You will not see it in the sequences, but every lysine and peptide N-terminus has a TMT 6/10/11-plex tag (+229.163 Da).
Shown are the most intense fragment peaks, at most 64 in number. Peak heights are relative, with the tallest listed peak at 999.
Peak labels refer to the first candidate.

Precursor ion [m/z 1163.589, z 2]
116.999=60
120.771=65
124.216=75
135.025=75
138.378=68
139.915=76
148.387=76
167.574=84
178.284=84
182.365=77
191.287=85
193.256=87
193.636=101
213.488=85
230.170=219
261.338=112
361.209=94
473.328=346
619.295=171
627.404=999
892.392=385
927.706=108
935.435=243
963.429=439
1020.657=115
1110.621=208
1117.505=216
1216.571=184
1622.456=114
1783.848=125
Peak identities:
| m/z | ion |
|---|---|
| 230.170 | intact tag |
| 361.209 | b1 |
| 473.328 | y2 |
| 619.295 | b3 |
| 627.404 | y4 |
| 892.392 | b6 |
| 935.435 | a7 |
| 963.429 | b7 |
| 1110.621 | y10 |
| 1117.505 | b9 |
| 1216.571 | b10 |
Peptide candidates:
  MEEESGAPGVPSGNGAPGPK, strong, 90%
Chemical formula: C93[13C]8H162N24[15N]2O34S
Bond coverage: 8 of 19
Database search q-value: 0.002
Protein: Heterogeneous nuclear ribonucleoprotein M (HNRNPM, A0A8C0NIT9)
Residues: 70-89
Species: Canis lupus
Observed mass: 2325.163 Da

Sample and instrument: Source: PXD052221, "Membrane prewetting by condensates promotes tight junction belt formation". The sample was taken from Canis lupus familiaris. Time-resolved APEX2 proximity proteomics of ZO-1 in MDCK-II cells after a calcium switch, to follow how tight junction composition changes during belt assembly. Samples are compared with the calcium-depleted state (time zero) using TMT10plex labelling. Experimental condition: strain: MDCK-II. Digestion enzyme: trypsin. Instrument | Orbitrap Fusion Lumos.